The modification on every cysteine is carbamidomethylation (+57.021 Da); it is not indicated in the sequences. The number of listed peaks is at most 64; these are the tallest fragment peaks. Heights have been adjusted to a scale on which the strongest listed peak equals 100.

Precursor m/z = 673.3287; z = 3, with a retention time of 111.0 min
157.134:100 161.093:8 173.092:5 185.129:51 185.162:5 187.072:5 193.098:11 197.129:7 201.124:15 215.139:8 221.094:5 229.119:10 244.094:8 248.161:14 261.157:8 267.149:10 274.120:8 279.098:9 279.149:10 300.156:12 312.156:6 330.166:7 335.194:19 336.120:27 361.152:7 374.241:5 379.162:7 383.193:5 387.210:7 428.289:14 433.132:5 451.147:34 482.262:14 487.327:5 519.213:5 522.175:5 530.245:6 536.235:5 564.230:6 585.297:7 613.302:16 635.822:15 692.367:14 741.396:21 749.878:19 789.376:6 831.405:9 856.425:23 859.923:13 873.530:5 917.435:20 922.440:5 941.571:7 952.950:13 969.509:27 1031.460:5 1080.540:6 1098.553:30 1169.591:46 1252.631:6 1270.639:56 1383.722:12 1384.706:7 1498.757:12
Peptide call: LADGYDLTAELDKMFSTK - strong, 90%
Mods: none; Chemical formula: C89H140N20O31S; Monoisotopic mass: 2016.9714 Da; Precursor mass error: -3.5 ppm; Bond coverage: 16 of 17; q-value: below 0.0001; From protein: Serpin domain-containing protein (692573, A0A8R2R4K6); Location: 266-283; Protein's organism: Bombyx mori
Fragment matches: 157.134: a2, 173.092: internal TA, 185.129: b2, 187.072: internal AD, 193.098: internal GY-CO, 197.129: internal LT-H2O, 201.124: internal DL-CO, 215.139: internal LT, 221.094: internal GY, 229.119: internal DL, 244.094: internal ADG, 248.161: y2, 279.098: internal YD, 300.156: b3, 312.156: internal DLT-H2O, 330.166: internal DLT, 335.194: y3, 336.120: internal DGY, 451.147: internal DGYD, 482.262: y4, 585.297: y10^2+, 613.302: y5, 635.822: y11^2+, 692.367: y12^2+, 741.396: y6, 749.878: y13^2+, 831.405: y14^2+, 856.425: y7, 859.923: y15^2+, 917.435: y16^2+, 952.950: y17^2+, 969.509: y8, 1080.540: y9-H2O, 1098.553: y9, 1169.591: y10, 1252.631: y11-H2O, 1270.639: y11, 1383.722: y12, 1498.757: y13

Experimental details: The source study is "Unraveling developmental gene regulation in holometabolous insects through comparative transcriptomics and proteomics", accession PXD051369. organism=Bombyx mori. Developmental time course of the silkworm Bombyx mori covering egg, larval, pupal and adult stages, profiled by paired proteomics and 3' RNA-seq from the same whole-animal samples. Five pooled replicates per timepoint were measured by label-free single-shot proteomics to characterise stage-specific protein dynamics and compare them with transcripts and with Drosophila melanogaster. Conditions of this sample: material: whole animal; time: pupa, day 3 post-pupation; stage: pupa. Enzyme: trypsin. Fragmentation was carried out by HCD, with Orbitrap Exploris 480 as the instrument.